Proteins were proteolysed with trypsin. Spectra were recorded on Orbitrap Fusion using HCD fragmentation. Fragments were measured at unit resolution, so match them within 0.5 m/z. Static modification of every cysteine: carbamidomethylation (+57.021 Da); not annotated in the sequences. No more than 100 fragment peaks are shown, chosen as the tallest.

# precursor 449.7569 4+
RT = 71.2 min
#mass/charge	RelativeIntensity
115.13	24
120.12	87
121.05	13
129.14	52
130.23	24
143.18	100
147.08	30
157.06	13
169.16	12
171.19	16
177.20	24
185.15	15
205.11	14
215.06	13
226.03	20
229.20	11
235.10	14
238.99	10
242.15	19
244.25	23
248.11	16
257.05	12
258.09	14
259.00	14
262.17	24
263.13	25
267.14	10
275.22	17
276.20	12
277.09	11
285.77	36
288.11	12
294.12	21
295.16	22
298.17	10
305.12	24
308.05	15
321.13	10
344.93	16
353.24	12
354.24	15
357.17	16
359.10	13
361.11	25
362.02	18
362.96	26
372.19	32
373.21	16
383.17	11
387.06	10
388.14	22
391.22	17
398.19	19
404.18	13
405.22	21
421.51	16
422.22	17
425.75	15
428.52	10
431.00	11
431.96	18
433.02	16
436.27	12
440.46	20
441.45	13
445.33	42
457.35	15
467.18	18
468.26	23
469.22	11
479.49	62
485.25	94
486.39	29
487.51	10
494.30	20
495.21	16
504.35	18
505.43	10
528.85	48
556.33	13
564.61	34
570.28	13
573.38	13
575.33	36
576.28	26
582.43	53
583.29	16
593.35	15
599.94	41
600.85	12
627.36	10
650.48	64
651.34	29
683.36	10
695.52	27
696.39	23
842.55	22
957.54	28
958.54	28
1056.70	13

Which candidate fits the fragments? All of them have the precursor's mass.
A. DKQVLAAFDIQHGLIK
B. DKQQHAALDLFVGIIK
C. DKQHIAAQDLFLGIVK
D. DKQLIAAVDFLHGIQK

Pick D, DKQLIAAVDFLHGIQK. Matched ions (b and y): 11 for A, 10 for B, 8 for C and 18 for D.

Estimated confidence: almost certain, 99%
Fragment annotation:
  120.12 imm(F)
  129.14 y1-H2O+
  147.08 y1+
  244.25 b2+
  275.22 y2+
  354.24 b3-H2O+
  372.19 b3+
  445.33 y4+
  457.35 a4+
  468.26 b4-NH3+
  479.49 y8++
  485.25 b4+
  486.39 b4+ 13C
  528.85 y9++
  564.61 y10++
  582.43 y5+
  583.29 y5+ 13C
  599.94 y11++
  695.52 y6+
  842.55 y7+
  957.54 y8+
  1056.70 y9+